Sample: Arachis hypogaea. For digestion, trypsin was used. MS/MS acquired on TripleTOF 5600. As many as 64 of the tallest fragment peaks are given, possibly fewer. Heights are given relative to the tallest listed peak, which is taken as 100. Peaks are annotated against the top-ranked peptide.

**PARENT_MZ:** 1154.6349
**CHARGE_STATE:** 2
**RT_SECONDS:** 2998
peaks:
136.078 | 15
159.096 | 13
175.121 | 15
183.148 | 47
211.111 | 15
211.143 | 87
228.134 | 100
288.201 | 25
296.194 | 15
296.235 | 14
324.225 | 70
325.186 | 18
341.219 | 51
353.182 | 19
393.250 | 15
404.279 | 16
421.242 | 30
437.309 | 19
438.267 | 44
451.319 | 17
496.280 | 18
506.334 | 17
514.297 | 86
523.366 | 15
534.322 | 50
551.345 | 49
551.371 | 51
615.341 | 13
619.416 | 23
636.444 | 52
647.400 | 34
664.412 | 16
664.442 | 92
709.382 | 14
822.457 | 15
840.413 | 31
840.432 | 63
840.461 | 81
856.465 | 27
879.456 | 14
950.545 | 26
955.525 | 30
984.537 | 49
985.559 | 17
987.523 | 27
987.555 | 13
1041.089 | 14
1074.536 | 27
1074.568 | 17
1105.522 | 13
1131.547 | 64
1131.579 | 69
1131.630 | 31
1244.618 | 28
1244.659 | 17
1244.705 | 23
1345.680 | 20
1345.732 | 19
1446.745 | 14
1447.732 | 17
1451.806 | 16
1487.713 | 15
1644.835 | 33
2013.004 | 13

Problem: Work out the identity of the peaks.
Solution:
* 175.12 = y1
* 288.20 = y2
* 514.30 = y4
* 615.34 = y5
* 840.46 = y7
* 987.52 = y8
* 1074.57 = y9
* 1131.58 = y10
* 1244.66 = y11
* 1345.73 = y12
* 1446.75 = y13
* 1644.84 = y15
* 984.54 = y18++
* 1041.09 = y19++
* 228.13 = b2
* 341.22 = b3
* 438.27 = b4
* 551.35 = b5
* 664.44 = b6
* 496.28 = y4-H2O
* 822.46 = y7-H2O
* 211.11 = b2-NH3
* 421.24 = b4-NH3
* 534.32 = b5-NH3
* 647.40 = b6-NH3
* 1451.81 = b14-NH3
* 636.44 = a6
* 183.15 = int LP-CO
* 211.14 = int LP
* 324.23 = int LPI
* 325.19 = int NLP
* 437.31 = int LPIL

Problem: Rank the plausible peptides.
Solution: LNLPILPTTTIGSFPQTPELR (prob. 99%)

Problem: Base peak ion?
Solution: It is b2 at m/z 228.134: the first 2 residues (LN), charge 1+.